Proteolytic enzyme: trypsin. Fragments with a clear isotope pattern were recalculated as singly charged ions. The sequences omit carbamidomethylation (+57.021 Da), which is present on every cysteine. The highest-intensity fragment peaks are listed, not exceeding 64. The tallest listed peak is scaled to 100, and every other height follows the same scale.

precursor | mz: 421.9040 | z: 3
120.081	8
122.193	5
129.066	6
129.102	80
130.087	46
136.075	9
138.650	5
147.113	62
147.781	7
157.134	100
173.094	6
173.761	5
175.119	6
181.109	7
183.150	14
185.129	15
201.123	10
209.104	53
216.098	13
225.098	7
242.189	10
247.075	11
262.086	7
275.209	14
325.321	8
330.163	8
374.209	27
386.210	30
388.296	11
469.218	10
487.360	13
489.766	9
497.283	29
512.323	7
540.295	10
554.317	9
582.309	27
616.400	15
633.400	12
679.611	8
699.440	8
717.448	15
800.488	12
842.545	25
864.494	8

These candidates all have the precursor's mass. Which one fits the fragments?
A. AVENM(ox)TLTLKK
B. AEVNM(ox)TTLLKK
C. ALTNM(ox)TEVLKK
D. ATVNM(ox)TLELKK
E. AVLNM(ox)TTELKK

Result: C, ALTNM(ox)TEVLKK.

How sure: 99%
Explained peaks: [(129.102, "y1-18"), (130.087, "y1-17"), (147.113, "y1"), (157.134, "a2"), (185.129, "b2"), (216.098, "TN internal"), (242.189, "LK internal"), (262.086, "NM(ox) internal"), (275.209, "y2"), (388.296, "y3"), (487.360, "y4"), (489.766, "y8^2"), (540.295, "y9^2"), (616.400, "y5"), (699.440, "y6-18"), (717.448, "y6"), (800.488, "y7-64"), (864.494, "y7")]